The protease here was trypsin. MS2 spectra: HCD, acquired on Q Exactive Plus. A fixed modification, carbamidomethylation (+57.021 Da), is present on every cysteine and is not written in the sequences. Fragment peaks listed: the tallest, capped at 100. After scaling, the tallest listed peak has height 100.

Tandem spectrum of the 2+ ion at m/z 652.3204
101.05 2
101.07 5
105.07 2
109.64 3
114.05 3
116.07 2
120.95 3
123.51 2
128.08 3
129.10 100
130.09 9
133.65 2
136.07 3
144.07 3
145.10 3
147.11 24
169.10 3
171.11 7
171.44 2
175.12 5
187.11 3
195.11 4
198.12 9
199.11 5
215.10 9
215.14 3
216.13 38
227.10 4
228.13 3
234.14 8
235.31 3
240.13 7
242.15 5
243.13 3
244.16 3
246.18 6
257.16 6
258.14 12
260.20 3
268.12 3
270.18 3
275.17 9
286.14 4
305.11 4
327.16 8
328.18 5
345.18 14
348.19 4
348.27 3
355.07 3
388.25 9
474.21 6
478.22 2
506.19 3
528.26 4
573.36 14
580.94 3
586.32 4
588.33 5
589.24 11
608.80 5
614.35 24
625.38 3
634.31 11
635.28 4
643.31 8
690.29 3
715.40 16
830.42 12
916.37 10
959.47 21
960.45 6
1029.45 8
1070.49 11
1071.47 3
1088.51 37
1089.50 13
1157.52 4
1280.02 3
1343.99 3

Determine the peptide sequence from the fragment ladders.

With m/z 652.3204 and charge 2+, the precursor has a neutral mass of 1302.626 Da.

y-ion ladder, read starting at the C-terminus, from H2O plus a proton (19.018):
y1 147.11: +128.09 = K
y2 275.17: +128.06 = Q
y3 388.25: +113.08 = L/I
y5 614.35: +226.10 = a gap consistent with E + P
y6 715.40: +101.05 = T
y7 830.42: +115.02 = D
y8 959.47: +129.05 = E
y9 1088.51: +129.04 = E
What remains between the final y ion and the whole peptide (MH+)? 215.12 = a gap consistent with K + S

Start at 1.007 (a proton) and follow the b series from the N-terminus:
b2 216.13: +215.12 = a gap consistent with K + S
b3 345.18: +129.05 = E
b4 474.21: +129.03 = E
b5 589.24: +115.03 = D
b6 690.29: +101.05 = T
b8 916.37: +226.08 = a gap consistent with E + P
b9 1029.45: +113.08 = L/I
b10 1157.52: +128.07 = Q
MH+ minus water minus the last b ion: 128.10 = K

That gives {215.12}EEDT{226.08}LQK; these steps do not settle the rest. Leu and Ile weigh the same, so both are written L.

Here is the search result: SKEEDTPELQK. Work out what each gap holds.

215.12: SK, 215.127 by calculation
226.08: PE, 226.095 by calculation
Calculated mass 1302.630 Da; observed 1302.626 Da.

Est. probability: 99%
Annotated peaks: 101.07 immonium Q, 129.10 y1-H2O, 130.09 y1-NH3, 147.11 y1, 198.12 b2-H2O, 199.11 b2-NH3, 215.14 int. EL-CO, 216.13 b2, 227.10 int. PE, 242.15 int. LQ, 243.13 int. EL, 257.16 y2-H2O, 258.14 y2-NH3, 275.17 y2, 327.16 b3-H2O, 345.18 b3, 388.25 y3, 474.21 b4, 589.24 b5, 608.80 y10++, 614.35 y5, 643.31 parent-H2O++, 690.29 b6, 715.40 y6, 830.42 y7, 916.37 b8, 959.47 y8, 1029.45 b9, 1070.49 y9-H2O, 1071.47 y9-NH3, 1088.51 y9, 1157.52 b10